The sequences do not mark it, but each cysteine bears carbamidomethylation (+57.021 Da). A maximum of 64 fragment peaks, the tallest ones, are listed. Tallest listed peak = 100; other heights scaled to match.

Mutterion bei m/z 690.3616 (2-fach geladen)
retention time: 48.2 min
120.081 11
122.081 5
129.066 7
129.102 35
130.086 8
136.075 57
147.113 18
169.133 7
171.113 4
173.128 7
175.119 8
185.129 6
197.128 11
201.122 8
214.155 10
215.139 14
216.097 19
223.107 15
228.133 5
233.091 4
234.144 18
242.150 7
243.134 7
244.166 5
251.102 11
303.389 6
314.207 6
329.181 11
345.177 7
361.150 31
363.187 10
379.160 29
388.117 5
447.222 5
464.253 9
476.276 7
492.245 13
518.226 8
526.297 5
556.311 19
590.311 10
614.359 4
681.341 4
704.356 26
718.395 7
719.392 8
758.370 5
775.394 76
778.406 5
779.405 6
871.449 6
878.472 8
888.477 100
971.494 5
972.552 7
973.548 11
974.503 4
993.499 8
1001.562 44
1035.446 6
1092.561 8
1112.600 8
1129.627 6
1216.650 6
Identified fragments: 147.113 y1 +K, 234.144 y2 +S, 363.187 y3 +E, 590.311 y5 +NL, 704.356 y6 +N, 775.394 y7 +A, 888.477 y8 +L, 1001.562 y9 +I, 1129.627 y10 +Q, 1216.650 y11 +S, 251.102 b2 +YS, 379.160 b3 +Q, 492.245 b4 +I, 129.102 y1-18, 130.086 y1-17, 345.177 y3-18, 758.370 y7-17, 871.449 y8-17, 1112.600 y10-17, 556.311 y10-18^2, 233.091 b2-18, 361.150 b3-18, 223.107 a2, 464.253 a4, 185.129 int LA, 214.155 int QI-28, 215.139 int LE-28, 216.097 int SQ, 228.133 int NL, 242.150 int QI, 243.134 int LE, 329.181 int SQI, 136.075 immonium Y
Best hit: YSQILANNLESK (secure, 99%)
Error: -0.4 ppm
Matched intensity: 76%
Bond coverage: 10 of 11
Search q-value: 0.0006
Residues the ladder does not order: N8-L9

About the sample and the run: Enzyme: trypsin. Dissociation method: HCD.